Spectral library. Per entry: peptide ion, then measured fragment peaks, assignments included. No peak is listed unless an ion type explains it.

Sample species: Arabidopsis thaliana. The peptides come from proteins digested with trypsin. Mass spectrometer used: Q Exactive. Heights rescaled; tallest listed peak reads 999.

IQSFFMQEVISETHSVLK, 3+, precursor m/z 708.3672
(147.113;122) y_1
(225.122;268) b_2-NH3
(242.150;406) b_2
(260.196;107) y_2
(329.182;102) b_3
(382.174;324) int. SFF
(389.146;121) int. MQE
(446.296;159) y_4
(507.282;93) y_9 2+
(583.359;95) y_5
(676.860;143) y_12-NH3 2+
(684.402;197) y_6
(736.354;135) b_6-H2O
(813.443;179) y_7
(824.419;86) y_14 2+
(900.476;886) y_8
(996.990;94) y_17-NH3 2+
(1013.557;999) y_9
(1092.509;94) b_9-H2O
(1112.626;452) y_10
(1241.675;469) y_11
(1352.704;107) y_12-NH3
(1369.729;143) y_12
Confidence in the match: secure